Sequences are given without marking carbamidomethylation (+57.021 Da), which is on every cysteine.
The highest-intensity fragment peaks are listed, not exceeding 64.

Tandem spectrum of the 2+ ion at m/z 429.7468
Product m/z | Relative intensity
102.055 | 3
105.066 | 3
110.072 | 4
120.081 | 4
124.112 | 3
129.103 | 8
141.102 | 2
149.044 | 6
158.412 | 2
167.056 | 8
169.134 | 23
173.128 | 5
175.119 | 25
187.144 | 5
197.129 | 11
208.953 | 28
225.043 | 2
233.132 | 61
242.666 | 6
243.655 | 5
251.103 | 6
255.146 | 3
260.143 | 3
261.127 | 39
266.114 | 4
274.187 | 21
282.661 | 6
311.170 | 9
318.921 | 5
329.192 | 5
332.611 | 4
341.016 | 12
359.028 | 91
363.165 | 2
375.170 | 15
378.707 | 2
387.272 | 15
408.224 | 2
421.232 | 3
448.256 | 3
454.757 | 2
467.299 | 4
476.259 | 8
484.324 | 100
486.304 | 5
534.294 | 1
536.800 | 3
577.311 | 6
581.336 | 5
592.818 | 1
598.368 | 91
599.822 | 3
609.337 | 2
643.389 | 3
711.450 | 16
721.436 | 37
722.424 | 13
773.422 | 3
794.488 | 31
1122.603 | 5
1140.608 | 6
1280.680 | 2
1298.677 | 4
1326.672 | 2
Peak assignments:
m/z 484.324: y4
m/z 598.368: y5
m/z 233.132: a2
m/z 261.127: b2
m/z 175.119: y1
m/z 274.187: y2
m/z 711.450: y6
m/z 375.170: b3
m/z 387.272: y3
m/z 197.129: b2-CH4SO
m/z 311.170: b3-CH4SO
m/z 242.666: y4++
m/z 581.336: y5-NH3
m/z 467.299: y4-NH3
m/z 421.232: precursor-NH3++
m/z 408.224: b4-CH4SO
Top hit: M(+15.99)LNPIVR [99%]
Mods: oxidation on M1; Molecular formula: C37H67N11O10S; Calculated mass: 857.4793 Da; Precursor mass error: -0.3 ppm; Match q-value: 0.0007; Protein match: Polyribonucleotide nucleotidyltransferase (pnp, Q8X9M3); Order taken from the database: none

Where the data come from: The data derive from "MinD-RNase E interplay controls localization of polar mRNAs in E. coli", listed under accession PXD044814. Sample source (organism): Escherichia coli. Sample details: strain: chi1488 (minicell-producing); material: minicells (cell poles); extract: anti-GFP pull-down of MS2-GFP-bound RNA, on-bead tryptic digest. Protease: trypsin. Acquired on Q Exactive Plus. Where isotope peaks gave a fragment's charge, it was converted to its singly charged m/z.